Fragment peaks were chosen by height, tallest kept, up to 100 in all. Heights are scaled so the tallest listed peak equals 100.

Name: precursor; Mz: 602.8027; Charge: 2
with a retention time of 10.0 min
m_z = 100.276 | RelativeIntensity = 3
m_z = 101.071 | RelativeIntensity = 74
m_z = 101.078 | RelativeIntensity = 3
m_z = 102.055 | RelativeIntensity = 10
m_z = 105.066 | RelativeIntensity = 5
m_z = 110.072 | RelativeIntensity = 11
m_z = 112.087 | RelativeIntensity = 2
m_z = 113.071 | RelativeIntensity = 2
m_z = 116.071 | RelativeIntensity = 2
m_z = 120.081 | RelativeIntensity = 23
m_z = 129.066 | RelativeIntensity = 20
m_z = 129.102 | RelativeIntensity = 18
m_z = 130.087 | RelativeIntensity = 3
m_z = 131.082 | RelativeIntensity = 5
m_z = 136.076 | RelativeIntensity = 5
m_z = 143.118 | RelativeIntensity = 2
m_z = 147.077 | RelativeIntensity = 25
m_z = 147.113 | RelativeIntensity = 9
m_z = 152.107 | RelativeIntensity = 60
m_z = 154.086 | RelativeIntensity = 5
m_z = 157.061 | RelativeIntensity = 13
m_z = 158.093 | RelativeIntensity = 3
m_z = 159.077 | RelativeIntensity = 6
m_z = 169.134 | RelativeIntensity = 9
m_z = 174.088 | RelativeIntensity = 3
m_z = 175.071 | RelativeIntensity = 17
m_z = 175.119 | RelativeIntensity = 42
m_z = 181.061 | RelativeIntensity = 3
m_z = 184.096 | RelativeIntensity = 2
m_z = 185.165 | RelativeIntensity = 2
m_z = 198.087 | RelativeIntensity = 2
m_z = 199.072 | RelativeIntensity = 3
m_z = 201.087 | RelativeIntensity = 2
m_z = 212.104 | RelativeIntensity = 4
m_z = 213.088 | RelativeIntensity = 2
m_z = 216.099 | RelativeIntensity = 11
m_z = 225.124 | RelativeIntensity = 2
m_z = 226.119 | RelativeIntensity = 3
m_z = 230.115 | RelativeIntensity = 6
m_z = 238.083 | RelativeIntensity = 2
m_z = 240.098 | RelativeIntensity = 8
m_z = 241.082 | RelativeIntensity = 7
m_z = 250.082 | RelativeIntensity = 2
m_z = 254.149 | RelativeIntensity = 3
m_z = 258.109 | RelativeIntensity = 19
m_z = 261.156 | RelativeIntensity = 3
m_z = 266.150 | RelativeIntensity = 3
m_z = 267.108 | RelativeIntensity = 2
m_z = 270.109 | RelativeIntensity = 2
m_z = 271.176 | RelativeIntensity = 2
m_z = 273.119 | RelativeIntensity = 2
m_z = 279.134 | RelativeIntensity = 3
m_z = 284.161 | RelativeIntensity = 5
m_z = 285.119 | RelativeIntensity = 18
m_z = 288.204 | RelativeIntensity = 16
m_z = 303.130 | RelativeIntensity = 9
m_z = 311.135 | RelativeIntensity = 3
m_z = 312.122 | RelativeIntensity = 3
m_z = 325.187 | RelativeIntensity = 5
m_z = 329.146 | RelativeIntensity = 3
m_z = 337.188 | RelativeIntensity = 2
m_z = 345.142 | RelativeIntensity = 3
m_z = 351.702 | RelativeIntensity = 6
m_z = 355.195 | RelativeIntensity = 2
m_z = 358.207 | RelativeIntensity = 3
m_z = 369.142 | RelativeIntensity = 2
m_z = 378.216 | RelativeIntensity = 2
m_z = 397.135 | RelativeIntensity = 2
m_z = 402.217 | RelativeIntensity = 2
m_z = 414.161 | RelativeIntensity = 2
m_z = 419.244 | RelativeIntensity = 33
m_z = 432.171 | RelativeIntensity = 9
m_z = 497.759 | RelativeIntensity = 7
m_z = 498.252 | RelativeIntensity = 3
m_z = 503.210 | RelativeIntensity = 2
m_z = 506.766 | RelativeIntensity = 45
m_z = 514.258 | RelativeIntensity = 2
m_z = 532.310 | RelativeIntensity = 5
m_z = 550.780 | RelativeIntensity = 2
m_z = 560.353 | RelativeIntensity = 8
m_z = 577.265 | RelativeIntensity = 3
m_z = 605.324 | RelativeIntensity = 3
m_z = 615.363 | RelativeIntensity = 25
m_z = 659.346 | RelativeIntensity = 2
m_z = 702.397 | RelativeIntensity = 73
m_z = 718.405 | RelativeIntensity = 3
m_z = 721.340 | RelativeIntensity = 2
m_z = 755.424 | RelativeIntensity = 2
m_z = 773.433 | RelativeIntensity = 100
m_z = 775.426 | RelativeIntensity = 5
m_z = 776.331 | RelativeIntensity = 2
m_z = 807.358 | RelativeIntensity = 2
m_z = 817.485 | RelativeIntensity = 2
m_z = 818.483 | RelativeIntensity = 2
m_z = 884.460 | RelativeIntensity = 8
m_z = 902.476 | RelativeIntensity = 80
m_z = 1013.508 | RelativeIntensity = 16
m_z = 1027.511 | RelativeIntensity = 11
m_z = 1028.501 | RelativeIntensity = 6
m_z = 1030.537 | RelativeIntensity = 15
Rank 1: SSQEASK(cr)MLR, probability 90%
Modifications: crotonylation on K7
Molecular formula: C49H85N15O18S
Mass error: -0.8 ppm
Taxon: Escherichia coli
Measured neutral mass: 1203.591 Da
Cleavage: one end was not made by the enzyme
Stretches of unproven order: none
Matched peaks: 101.071 Q immonium, 102.055 E immonium, 112.087 R-NH3 immonium, 131.082 internal AS-CO, 147.077 a_2, 157.061 b_2-H2O, 158.093 y_1-NH3, 159.077 internal AS, 175.071 b_2, 175.119 y_1, 198.087 internal SQ-H2O, 201.087 internal EA, 216.099 internal SQ, 230.115 internal QE-CO, 240.098 internal QE-H2O, 258.109 internal QE, 266.150 internal SK(cr)-H2O, 271.176 y_2-NH3, 284.161 internal SK(cr), 285.119 b_3-H2O, 288.204 y_2, 303.130 b_3, 311.135 internal QEA-H2O, 329.146 internal QEA, 337.188 internal ASK(cr)-H2O, 345.142 internal SQE, 351.702 y_5^2, 355.195 internal ASK(cr), 378.216 y_6-H2O^2, 402.217 y_3-NH3, 414.161 b_4-H2O, 419.244 y_3, 432.171 b_4, 503.210 b_5, 506.766 y_8-H2O^2, 615.363 y_4, 702.397 y_5, 755.424 y_6-H2O, 773.433 y_6, 884.460 y_7-H2O, 902.476 y_7, 1013.508 y_8-NH3, 1030.537 y_8

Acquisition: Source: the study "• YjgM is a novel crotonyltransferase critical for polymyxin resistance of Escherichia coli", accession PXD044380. Sample source (organism): Escherichia coli. Recorded for this sample: material: whole-cell protein; genotype: wild type; extract: crotonyl-lysine peptide enrichment. The digesting enzyme was trypsin. Fragmentation: HCD; instrument: Q Exactive.